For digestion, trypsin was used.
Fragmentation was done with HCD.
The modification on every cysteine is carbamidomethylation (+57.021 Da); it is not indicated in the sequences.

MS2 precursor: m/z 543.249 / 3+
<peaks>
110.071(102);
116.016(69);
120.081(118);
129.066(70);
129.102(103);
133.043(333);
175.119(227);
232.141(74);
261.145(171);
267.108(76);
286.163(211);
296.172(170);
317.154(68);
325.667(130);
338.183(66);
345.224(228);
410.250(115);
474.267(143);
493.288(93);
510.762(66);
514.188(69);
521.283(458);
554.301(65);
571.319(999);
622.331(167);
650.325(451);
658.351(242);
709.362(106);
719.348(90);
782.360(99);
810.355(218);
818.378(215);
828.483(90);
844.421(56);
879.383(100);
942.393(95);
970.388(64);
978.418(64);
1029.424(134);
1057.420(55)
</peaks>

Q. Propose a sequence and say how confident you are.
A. [Acetyl]-RPPQECCSPELGR
Reliability: 99%

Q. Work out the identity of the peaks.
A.
- y1, 175.12
- y2, 232.14
- y3, 345.22
- y4, 474.27
- y5, 571.32
- y5(2+), 286.16
- y6, 658.35
- y7, 818.38
- y8, 978.42
- b2, 296.17
- b4, 521.28
- b4(2+), 261.15
- b5, 650.33
- b5(2+), 325.67
- b6, 810.36
- b7, 970.39
- b8, 1057.42
- b5-NH3(2+), 317.15
- a4, 493.29
- a5, 622.33
- a6, 782.36
- a7, 942.39
- a8, 1029.42
- imm(C(cam)), 133.04

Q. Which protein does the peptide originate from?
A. EMILIN-1 (EMILIN1, Q9Y6C2), residues 348 to 360.